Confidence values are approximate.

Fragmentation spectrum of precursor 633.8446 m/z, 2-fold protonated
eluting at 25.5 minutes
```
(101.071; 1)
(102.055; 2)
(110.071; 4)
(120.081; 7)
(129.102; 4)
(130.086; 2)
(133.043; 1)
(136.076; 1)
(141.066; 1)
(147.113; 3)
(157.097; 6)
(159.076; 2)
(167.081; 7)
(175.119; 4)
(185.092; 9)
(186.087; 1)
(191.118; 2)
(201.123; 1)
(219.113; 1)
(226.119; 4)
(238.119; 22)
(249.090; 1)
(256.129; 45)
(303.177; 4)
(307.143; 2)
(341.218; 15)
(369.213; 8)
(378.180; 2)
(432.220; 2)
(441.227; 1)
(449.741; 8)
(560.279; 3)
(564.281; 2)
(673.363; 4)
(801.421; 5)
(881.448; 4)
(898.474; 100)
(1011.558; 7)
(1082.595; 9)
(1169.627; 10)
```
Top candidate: PSALPQLQEQR
P(correct): 99%
Mods: none
Theoretical neutral mass: 1265.6728 Da
Explained intensity: 89%
Bond coverage: 10 of 10
Protein's organism: Mus musculus
Observed mass: 1265.675 Da
Residues the ladder does not order: none
Identified fragments: imm. Q (101.071), imm. E (102.055), int SA-H2O (141.066), a2 (157.097), int SA (159.076), b2-H2O (167.081), y1 (175.119), b2 (185.092), int PQ (226.119), b3-H2O (238.119), b3 (256.129), y2 (303.177), a4 (341.218), b4 (369.213), y3 (432.220), y7-NH3++ (441.227), y7++ (449.741), y4 (560.279), y5 (673.363), y6 (801.421), y7-NH3 (881.448), y7 (898.474), y8 (1011.558), y9 (1082.595), y10 (1169.627)

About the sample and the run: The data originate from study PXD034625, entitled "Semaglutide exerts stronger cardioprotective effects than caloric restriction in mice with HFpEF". The sample was obtained from Mus musculus. Recorded for this sample: material: blood plasma. Cleaved with trypsin. The method of fragmentation was HCD.